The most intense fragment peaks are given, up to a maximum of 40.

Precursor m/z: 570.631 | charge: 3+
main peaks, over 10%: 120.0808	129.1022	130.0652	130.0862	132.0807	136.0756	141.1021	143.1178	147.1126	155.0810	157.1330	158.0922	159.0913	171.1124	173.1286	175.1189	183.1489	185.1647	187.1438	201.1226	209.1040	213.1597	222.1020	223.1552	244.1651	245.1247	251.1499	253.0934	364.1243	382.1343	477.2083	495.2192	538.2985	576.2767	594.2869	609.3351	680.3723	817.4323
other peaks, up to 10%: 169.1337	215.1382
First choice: EDHLVLWHAAYLSR
Probability correct: 0.99
PTMs: none; Molecular formula: C79H116N22O21; Bond coverage: 8 of 13; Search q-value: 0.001; Neutral mass: 1708.871 Da; Order not shown by the fragments: E1-H3, L6-W7, Y11-S13
Fragment ions:
ion	m/z
immonium Y	136.08
y6	680.37
y1	175.12
immonium W	159.09
y5	609.34
b3-H2O	364.12
b3	382.13
y7	817.43
LV-CO internal	185.16
y4	538.30
b4-H2O	477.21
LS internal	201.12
HL-CO internal	223.16
LV internal	213.16
HA internal	209.10
b4	495.22
b5-H2O	576.28
y1-NH3	158.09
HL internal	251.15
b5	594.29
DH internal	253.09
LS-CO internal	173.13
y2-NH3	245.12

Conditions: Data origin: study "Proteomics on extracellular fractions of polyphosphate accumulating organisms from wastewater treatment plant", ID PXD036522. An enrichment culture of polyphosphate accumulating organisms (dominated by Ca. Accumulibacter and Dechloromonas) was grown in an anaerobic-aerobic sequencing batch reactor simulating enhanced biological phosphate removal. The carbon source was switched to uniformly 13C-labelled acetate for 32 cycles (8 days), and biomass was sampled at the end of aerobic phases to follow 13C incorporation into extracellular polymeric substance proteins and estimate protein turnover. Sample details: organism: polyphosphate accumulating organism enrichment (Ca. Accumulibacter, Dechloromonas); material: extracellular polymeric substances of enrichment biomass; treatment: 13C-acetate labelling; medium: mineral medium with acetate and yeast extract; setting: anaerobic-aerobic sequencing batch reactor, end of aerobic phase; extract: alkaline EPS extraction (0.1 M NaOH, 80 °C). Peptides were generated by digestion with trypsin. Peptides were fragmented with HCD and the spectra were recorded on Q Exactive.